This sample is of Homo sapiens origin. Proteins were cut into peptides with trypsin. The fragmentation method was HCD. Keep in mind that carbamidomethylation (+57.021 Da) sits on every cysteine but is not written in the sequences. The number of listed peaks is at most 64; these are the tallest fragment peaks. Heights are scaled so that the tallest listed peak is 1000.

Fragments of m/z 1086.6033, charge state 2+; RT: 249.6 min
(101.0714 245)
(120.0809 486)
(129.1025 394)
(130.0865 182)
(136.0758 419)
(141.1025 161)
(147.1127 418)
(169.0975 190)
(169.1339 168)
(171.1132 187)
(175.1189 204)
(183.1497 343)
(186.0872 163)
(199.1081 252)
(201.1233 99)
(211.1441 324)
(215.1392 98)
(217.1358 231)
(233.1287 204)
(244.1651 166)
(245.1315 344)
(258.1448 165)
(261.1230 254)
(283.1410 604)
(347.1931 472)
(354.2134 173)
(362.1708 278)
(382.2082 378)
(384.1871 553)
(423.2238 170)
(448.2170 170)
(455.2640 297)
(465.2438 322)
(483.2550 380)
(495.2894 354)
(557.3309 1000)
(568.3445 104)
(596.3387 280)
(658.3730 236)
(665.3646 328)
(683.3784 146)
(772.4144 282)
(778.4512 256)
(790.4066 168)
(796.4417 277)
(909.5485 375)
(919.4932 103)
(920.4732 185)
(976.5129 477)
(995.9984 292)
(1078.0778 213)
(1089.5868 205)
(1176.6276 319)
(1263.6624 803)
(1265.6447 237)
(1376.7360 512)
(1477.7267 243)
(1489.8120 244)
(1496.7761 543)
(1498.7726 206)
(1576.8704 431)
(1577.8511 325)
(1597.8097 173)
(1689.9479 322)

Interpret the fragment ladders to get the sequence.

The neutral mass calculated from the precursor m/z 1086.6033 and charge 2+ is 2171.192 Da.

y series, read from the C-terminus, beginning at water plus a proton (19.018):
y1 147.1127: +128.0949 = K
y3 347.1931: +200.0804 = possibly A + E (order not shown)
y5 557.3309: +210.1378 = possibly L/I + P (order not shown)
y6 658.3730: +101.0421 = T
y7 772.4144: +114.0414 = N
y8 919.4932: +147.0788 = F
y9 976.5129: +57.0197 = G
y10 1089.5868: +113.0739 = L/I
y11 1176.6276: +87.0408 = S
y12 1263.6624: +87.0348 = S
y13 1376.7360: +113.0736 = L/I
y14 1489.8120: +113.0760 = L/I
y16 1689.9479: +200.1359 = possibly L/I + S, or T + V (order not shown)
How far from the last y ion to MH+? 482.25 = an open gap

We read the b series from the N-terminus, starting from a proton (1.007):
b2 199.1081: +198.1008 = possibly P + T (order not shown)
b4 384.1871: +185.0790 = possibly A + N, or G + Q (order not shown)
b5 483.2550: +99.0679 = V
b6 596.3387: +113.0837 = L/I
b7 683.3784: +87.0397 = S
b9 909.5485: +226.1701 = a gap consistent with L/I + L/I

Sequence with mass gaps: <198.1008><185.0790>VLSLLSSLGFNT<210.1378><200.0804>K. L is written for L/I.

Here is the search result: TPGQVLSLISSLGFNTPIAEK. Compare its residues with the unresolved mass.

TP accounts for the 198.1008 gap (calc. 198.100).
GQ accounts for the 185.0790 gap (calc. 185.080).
PI accounts for the 210.1378 gap (calc. 210.137).
AE accounts for the 200.0804 gap (calc. 200.080).
The whole peptide comes to 2171.184 Da, against 2171.192 measured.

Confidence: 99%
Peak identities:
147.11 → y_1
347.19 → y_3
557.33 → y_5
658.37 → y_6
772.41 → y_7
919.49 → y_8
976.51 → y_9
1089.59 → y_10
1176.63 → y_11
1263.66 → y_12
1376.74 → y_13
1489.81 → y_14
1576.87 → y_15
1689.95 → y_16
199.11 → b_2
384.19 → b_4
483.26 → b_5
596.34 → b_6
683.38 → b_7
796.44 → b_8
909.55 → b_9
129.10 → y_1-H2O
130.09 → y_1-NH3
258.14 → y_2-H2O
465.24 → b_5-H2O
665.36 → b_7-H2O
778.45 → b_8-H2O
171.11 → a_2
455.26 → a_5
568.34 → a_6
1078.08 → precursor-NH3^2+
183.15 → int PI-CO
186.09 → int GQ
201.12 → int LS
211.14 → int PI
283.14 → int PGQ
382.21 → int PGQV
495.29 → int PGQVL
101.07 → immonium Q
120.08 → immonium F